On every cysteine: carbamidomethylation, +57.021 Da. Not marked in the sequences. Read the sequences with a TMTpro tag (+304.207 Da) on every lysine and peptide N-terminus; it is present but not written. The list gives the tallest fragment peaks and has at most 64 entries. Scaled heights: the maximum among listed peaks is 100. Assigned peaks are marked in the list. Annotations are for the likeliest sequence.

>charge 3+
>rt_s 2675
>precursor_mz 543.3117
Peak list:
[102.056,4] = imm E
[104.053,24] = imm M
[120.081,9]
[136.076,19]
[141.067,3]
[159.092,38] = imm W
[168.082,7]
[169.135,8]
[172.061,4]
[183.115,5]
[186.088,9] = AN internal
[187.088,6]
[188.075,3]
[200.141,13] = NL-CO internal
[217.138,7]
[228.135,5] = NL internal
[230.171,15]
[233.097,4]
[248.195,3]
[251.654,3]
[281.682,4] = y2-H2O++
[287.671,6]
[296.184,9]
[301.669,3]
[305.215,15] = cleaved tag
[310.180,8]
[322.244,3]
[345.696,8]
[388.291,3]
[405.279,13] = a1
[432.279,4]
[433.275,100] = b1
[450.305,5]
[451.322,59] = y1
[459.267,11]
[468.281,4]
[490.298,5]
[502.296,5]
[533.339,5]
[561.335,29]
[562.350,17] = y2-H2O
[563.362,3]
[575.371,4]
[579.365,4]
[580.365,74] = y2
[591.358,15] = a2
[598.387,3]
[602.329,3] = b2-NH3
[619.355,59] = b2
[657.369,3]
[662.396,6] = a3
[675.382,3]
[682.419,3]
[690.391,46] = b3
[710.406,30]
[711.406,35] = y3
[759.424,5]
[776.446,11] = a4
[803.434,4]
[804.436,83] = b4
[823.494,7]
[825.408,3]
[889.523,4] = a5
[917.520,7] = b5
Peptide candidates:
1. QWANLMEK (prob. 0.99)
PTMs: only the fixed ones | Calculated mass: 1626.9049 Da | Error: +5.1 ppm | Intensity explained: 70% | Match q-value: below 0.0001 | Protein match: Apolipoprotein E (Apoe, P08226) | Location: 285-292 | Taxon: Mus musculus | Observed mass: 1626.913 Da

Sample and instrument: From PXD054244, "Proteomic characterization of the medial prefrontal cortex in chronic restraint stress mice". Sampled organism(s): Mus musculus. Sample details: material: medial prefrontal cortex. Digested with trypsin. Instrument: Orbitrap Fusion Lumos.